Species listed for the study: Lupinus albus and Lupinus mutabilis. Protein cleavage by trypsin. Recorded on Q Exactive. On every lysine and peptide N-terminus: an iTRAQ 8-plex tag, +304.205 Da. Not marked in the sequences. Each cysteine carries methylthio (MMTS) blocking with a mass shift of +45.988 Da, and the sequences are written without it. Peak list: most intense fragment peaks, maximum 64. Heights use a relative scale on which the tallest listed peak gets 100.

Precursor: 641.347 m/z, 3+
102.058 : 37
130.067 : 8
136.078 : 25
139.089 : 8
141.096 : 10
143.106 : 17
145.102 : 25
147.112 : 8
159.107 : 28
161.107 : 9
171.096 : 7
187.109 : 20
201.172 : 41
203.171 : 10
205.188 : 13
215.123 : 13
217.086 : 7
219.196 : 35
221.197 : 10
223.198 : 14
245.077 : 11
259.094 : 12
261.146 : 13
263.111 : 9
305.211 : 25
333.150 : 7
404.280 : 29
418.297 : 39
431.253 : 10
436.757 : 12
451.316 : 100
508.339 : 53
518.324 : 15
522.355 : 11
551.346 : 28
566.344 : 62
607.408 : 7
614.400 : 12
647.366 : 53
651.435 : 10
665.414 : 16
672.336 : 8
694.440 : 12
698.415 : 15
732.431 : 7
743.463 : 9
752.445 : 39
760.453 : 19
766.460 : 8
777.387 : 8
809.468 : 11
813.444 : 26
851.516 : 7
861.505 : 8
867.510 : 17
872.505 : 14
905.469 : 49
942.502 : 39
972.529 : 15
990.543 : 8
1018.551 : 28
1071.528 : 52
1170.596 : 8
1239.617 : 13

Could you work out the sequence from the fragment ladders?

The neutral mass is 1921.019 Da for the 3+ precursor at m/z 641.347.

y series, C-terminal end first, starting from the mass of water plus a proton (19.018):
y1 451.316: +432.298 = K(+304.21)
y2 566.344: +115.028 = D
y3 665.414: +99.070 = V
y4 752.445: +87.031 = S
y5 851.516: +99.071 = V
The gap from the last y ion to the whole peptide (MH+) is 1070.51, which corresponds to an unassigned stretch

Reading the b ions from the N-terminus, with a proton (1.007) as the start:
b2 551.346: +550.339 = tentatively F + V, after taking off the terminal +304.21, order unknown
b3 698.415: +147.069 = F
b4 813.444: +115.029 = a gap consistent with D
b6 1071.528: +258.084 = a gap consistent with E + E
b7 1170.596: +99.068 = V

Result: <gap 550.339>F<gap 115.029><gap 258.084>VSVDK, incomplete where a mass is shown.

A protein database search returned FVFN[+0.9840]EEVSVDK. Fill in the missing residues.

- [+304.2054]-FV: calculated 550.342, observed 550.339
- N[+0.9840]: calculated 115.027, observed 115.029
- EE: calculated 258.085, observed 258.084
Whole peptide: calculated 1921.029 Da, measured 1921.019.

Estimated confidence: high, 98%
Ion assignments:
  451.32 y_1
  566.34 y_2
  1071.53 b_6
  752.45 y_4
  551.35 b_2
  813.44 b_4
  305.21 tag ion
  665.41 y_3
  698.42 b_3
  1239.62 b_8-H2O
  1170.60 b_7
  851.52 y_5